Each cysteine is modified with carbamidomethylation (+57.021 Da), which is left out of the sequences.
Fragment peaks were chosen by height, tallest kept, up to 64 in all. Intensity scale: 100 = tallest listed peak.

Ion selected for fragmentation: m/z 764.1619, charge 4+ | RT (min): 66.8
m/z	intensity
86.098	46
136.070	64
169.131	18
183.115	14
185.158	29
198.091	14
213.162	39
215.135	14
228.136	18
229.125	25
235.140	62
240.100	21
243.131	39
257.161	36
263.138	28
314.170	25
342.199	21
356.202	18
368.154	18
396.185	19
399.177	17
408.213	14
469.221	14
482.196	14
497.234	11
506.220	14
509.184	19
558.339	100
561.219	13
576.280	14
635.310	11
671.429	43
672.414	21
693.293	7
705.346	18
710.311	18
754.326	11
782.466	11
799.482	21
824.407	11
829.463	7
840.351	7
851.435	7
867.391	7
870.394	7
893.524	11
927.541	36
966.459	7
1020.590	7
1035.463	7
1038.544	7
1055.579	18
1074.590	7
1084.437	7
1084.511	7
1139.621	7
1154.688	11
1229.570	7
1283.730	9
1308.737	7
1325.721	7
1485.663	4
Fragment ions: y6 = 558.339, y7 +L = 671.429, y8 +Q = 799.482, y9 +Q = 927.541, y10 +Q = 1055.579, y11 +V = 1154.688, y12 +E = 1283.730, b2 +VY = 263.138, b5 +EAL = 576.280, b6 +E = 705.346, y2-NH3 = 257.161, y8-NH3 = 782.466, y10-NH3 = 1038.544, a2 = 235.140, internal-LGG = 228.136, internal-EAL = 314.170, internal-LEV = 342.199, L/I immonium = 86.098
ID: VYEALEVQNGNEVLVLEVQQQLGGGIVR
Assignment confidence: probable, 90%
Precursor mass error: -0.3 ppm; Matched intensity: 45%; Neutral mass: 3052.618 Da

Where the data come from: The digesting enzyme was trypsin.